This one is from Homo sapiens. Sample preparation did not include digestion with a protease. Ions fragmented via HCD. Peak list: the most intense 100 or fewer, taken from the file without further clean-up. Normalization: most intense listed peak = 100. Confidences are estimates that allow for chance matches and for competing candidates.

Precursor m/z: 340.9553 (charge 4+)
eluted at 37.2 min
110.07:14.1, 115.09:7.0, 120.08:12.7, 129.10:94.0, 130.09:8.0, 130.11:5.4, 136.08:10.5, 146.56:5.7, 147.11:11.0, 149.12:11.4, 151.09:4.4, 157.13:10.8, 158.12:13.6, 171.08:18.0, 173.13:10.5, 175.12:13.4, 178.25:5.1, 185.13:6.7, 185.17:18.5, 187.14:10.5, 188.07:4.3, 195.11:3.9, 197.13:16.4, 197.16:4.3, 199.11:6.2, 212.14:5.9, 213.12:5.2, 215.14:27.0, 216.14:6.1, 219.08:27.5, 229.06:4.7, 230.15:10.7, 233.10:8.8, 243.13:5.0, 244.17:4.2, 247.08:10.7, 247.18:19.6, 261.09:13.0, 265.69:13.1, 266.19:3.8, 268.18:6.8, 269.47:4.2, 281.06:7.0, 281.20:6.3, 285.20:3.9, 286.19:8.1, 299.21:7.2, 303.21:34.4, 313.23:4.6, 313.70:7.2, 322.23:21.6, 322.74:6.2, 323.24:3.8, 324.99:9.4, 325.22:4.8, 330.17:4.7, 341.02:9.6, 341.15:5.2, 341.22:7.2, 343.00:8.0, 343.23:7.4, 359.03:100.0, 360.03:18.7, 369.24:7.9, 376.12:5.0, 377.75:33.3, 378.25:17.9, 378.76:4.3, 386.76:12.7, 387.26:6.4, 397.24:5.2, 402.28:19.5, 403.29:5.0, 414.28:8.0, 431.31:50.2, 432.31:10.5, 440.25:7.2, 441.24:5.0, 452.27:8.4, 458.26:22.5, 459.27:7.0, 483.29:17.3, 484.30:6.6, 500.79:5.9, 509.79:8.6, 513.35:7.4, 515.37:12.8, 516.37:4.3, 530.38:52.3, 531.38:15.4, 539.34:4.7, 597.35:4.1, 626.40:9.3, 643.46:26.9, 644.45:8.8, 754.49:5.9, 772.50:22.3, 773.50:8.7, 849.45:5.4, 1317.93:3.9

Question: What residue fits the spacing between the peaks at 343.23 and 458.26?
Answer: With a residue mass of 115.03, aspartate (D) matches the gap of 115.03.

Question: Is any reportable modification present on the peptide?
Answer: No.

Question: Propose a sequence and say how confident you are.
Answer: {"KTIDMELVKRK": "confident, 99%"}

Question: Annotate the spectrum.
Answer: y1 at 147.11 | y2 at 303.21 | y3 at 431.31 | y4 at 530.38 | y4++ at 265.69 | y5 at 643.46 | y5++ at 322.23 | y6 at 772.50 | y6++ at 386.76 | y7++ at 452.27 | y8++ at 509.79 | b2 at 230.15 | b3 at 343.23 | b4 at 458.26 | y1-H2O at 129.10 | y1-NH3 at 130.09 | y2-H2O at 285.20 | y2-NH3 at 286.19 | y3-NH3 at 414.28 | y4-NH3 at 513.35 | y6-H2O at 754.49 | y6-H2O++ at 377.75 | y8-H2O++ at 500.79 | b2-H2O at 212.14 | b2-NH3 at 213.12 | b3-H2O at 325.22 | b4-H2O at 440.25 | b4-NH3 at 441.24 | internal-TID at 330.17 | internal-DME at 376.12 | y1-H2O isotope at 130.11 | y4++ isotope at 266.19 | y5++ isotope at 322.74 | y5++ 2nd isotope at 323.24 | y6-H2O++ isotope at 378.25 | y6-H2O++ 2nd isotope at 378.76 | y6++ isotope at 387.26 | y3 isotope at 432.31 | b4 isotope at 459.27 | y4 isotope at 531.38 | y6 isotope at 773.50

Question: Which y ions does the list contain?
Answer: y1, y2, y3, y4, y5, y6, y7 and y8.

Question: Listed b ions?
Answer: b2, b3 and b4.

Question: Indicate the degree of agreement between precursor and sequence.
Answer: theoretical_mz=340.9550; error=+0.9 ppm.

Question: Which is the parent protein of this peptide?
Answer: Transforming growth factor beta-1 proprotein (TGFB1, P01137), residues 34 to 44.